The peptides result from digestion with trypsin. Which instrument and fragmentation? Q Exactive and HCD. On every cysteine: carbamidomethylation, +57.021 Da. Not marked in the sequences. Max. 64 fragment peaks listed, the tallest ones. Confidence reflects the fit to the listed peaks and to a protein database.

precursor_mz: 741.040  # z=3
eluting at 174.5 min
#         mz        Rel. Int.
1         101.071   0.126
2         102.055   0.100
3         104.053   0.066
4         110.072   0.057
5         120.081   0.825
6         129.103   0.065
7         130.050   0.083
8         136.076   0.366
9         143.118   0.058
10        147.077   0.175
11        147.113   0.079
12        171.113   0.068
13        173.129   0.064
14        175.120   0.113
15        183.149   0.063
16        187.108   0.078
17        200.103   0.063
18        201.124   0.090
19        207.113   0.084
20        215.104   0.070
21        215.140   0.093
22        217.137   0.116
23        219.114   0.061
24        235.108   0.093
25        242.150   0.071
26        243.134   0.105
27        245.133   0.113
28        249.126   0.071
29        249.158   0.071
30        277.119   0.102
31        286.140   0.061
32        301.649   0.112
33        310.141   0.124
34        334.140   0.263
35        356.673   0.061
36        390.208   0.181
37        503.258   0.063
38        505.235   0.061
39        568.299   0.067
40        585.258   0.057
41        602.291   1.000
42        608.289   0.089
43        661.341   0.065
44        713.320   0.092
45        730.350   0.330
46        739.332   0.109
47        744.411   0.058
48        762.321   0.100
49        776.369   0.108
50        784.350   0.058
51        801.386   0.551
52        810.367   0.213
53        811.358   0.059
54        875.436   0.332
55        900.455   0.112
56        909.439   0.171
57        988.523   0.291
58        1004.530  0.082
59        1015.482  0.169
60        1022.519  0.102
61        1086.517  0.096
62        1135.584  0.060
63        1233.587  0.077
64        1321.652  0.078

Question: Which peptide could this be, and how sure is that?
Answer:
1) MLIGM(+15.99)VDVIFADVAQPDQSR [probable]

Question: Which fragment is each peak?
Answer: 175.120 -> y1+ +R; 390.208 -> y3+ +QS; 505.235 -> y4+ +D; 602.291 -> y5+ +P; 301.649 -> y5++; 730.350 -> y6+ +Q; 801.386 -> y7+ +A; 900.455 -> y8+ +V; 1015.482 -> y9+ +D; 1086.517 -> y10+ +A; 1233.587 -> y11+ +F; 245.133 -> b2+ +ML; 661.341 -> b6+; 776.369 -> b7+ +D; 875.436 -> b8+ +V; 988.523 -> b9+ +I; 1135.584 -> b10+ +F; 1321.652 -> b12+ +AD; 585.258 -> y5-NH3+; 713.320 -> y6-NH3+; 356.673 -> y6-H2O++; 608.289 -> y11-H2O++; 217.137 -> a2+; 143.118 -> IG-CO internal; 171.113 -> IG internal; 187.108 -> VD-CO internal; 200.103 -> AQ internal; 215.104 -> VD internal; 219.114 -> FA internal; 286.140 -> ADV internal; 334.140 -> FAD internal; 101.071 -> imm Q; 104.053 -> imm M; 120.081 -> imm F